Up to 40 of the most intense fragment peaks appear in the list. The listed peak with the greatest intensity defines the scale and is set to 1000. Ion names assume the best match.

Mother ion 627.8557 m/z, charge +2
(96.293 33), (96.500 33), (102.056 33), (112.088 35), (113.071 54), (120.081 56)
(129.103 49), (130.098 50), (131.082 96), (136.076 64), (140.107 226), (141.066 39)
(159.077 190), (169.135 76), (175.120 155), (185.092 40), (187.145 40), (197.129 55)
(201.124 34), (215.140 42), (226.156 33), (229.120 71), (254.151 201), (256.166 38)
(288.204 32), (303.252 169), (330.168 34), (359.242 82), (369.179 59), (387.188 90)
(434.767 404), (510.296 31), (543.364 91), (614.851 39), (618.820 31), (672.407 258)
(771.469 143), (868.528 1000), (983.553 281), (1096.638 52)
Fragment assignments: 175.120 = y1 +R | 288.204 = y2 +L | 359.242 = y3 +A | 543.364 = y4 +K[+56.0262] | 672.407 = y5 +E | 771.469 = y6 +V | 868.528 = y7 +P | 434.767 = y7++ | 983.553 = y8 +D | 1096.638 = y9 +L | 159.077 = b2 +GT | 387.188 = b4 +LD | 141.066 = b2-H2O | 254.151 = b3-H2O | 369.179 = b4-H2O | 131.082 = a2 | 169.135 = PV-CO internal | 187.145 = TL-CO internal | 197.129 = PV internal | 201.124 = LD-CO internal | 215.140 = TL internal | 229.120 = LD internal | 256.166 = K[+56.0262]A internal | 330.168 = TLD internal | 510.296 = PVEK[+56.0262] internal | 102.056 = imm E | 112.088 = imm R-NH3
Likeliest peptide: GTLDPVEK[+56.0262]ALR
P(correct): 90%
Close rivals: nothing close
Modified residues: propionylation on K8
Elemental formula: C55H95N15O18
Calculated mass: 1253.6980 Da
Mass error: -0.9 ppm
Intensity explained: 81%
Bond coverage: 9 of 10
From protein: Heat shock cognate 71 kDa protein (HSPA8, P11142)
Residues: 312-322
Taxon: Homo sapiens
Observed mass: 1253.697 Da

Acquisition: Sample source (organism): Homo sapiens. Sample conditions: run type: blank. The enzyme used for digestion was trypsin. The spectra come from Q Exactive HF, and fragmentation was by HCD.